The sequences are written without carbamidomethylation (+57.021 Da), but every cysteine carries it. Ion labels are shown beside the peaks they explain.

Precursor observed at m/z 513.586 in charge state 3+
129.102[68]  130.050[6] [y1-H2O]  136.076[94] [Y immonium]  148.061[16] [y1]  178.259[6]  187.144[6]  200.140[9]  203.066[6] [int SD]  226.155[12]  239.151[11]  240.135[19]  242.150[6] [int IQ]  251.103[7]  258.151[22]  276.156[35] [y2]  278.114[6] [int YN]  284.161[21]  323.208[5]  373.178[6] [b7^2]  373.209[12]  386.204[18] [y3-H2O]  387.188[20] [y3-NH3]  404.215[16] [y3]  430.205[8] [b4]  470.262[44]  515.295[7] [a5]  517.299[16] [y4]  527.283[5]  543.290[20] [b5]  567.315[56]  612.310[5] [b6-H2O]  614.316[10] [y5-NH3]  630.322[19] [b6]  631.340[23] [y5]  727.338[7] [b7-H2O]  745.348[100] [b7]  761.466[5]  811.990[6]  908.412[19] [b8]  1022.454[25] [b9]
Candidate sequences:
  DGRTLSDYNIQKE [high]
Modified residues: none
Molecular formula: C64H103N19O25
Explained intensity: 61%
Bond coverage: 9 of 12
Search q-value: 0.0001
Order taken from the database: D1-T4

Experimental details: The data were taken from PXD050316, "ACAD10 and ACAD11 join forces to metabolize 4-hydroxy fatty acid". Sample origin: Homo sapiens. Sample conditions: material: cell lysate affinity pull-down; extract: anti-HA pull-down. Protease for the digest: Glu-C. The spectra come from Orbitrap Fusion Lumos, and fragmentation was by HCD.